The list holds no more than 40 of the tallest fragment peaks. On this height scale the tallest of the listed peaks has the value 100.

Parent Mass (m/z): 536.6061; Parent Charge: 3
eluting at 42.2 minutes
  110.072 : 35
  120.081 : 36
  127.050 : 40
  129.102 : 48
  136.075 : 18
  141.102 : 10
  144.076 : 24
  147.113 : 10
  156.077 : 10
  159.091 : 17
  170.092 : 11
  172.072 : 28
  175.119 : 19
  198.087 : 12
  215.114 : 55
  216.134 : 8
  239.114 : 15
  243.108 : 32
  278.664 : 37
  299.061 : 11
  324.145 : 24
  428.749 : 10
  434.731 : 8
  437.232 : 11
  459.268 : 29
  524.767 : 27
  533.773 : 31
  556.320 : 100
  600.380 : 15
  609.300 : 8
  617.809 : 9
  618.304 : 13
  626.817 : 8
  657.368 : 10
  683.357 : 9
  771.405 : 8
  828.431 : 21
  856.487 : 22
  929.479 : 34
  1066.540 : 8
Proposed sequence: [+57.0215]-NALWHTGNTPGQVR
Reliability: 90%
Calculated monoisotopic mass: 1606.7964 Da; Precursor error: +0.0 ppm; Share of listed intensity explained: 69%; Bonds covered: 11 of 13; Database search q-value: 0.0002; Precursor neutral mass: 1606.796 Da
Annotated peaks: y1 +R = 175.119; y4 +GQV = 459.268; y5 +P = 556.320; y5(2+) = 278.664; y6 +T = 657.368; y7 +N = 771.405; y8 +G = 828.431; y9 +T = 929.479; y10 +H = 1066.540; y10(2+) = 533.773; y11(2+) +W = 626.817; y12(2+) +L = 683.357; b1 +[+57.0215]-N = 172.072; b2 +A = 243.108; y10-18(2+) = 524.767; y11-18(2+) = 617.809; y11-17(2+) = 618.304; a1 = 144.076; a2 = 215.114; int HT = 239.114; int WH = 324.145; int LWH = 437.232; immonium H = 110.072; immonium W = 159.091

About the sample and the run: Sample species: Homo sapiens. Enzyme: trypsin. Instrument and fragmentation method: Q Exactive, HCD.